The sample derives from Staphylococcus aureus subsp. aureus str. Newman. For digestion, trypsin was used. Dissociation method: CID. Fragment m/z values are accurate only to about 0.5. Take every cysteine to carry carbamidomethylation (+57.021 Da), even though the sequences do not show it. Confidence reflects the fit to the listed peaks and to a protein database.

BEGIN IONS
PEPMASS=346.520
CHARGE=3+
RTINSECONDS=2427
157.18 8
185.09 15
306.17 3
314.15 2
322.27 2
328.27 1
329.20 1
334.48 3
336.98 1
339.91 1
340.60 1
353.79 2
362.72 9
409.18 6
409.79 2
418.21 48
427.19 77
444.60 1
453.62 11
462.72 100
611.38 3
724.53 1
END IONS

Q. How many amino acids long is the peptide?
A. 9 residues in total.

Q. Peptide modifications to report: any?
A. Yes, a heavy SILAC label on R9.

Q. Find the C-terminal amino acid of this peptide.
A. Arginine, R.

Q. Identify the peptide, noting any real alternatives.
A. {"IAELGTMHR[+10.0083]": 0.99}

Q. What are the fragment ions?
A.
462.72,y8^2
418.21,b8-H2O^2 or y7-H2O^2
185.09,y1 or b2
453.62,y8-H2O^2 or y3
362.72,y6^2
157.18,a2
409.18,b4-H2O
306.17,y5^2
611.38,y5
322.27,y2
353.79,y6-H2O^2

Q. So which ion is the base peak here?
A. The signal at m/z 462.72 is annotated y8^2: the last 8 residues (AELGTMHR), charge 2+.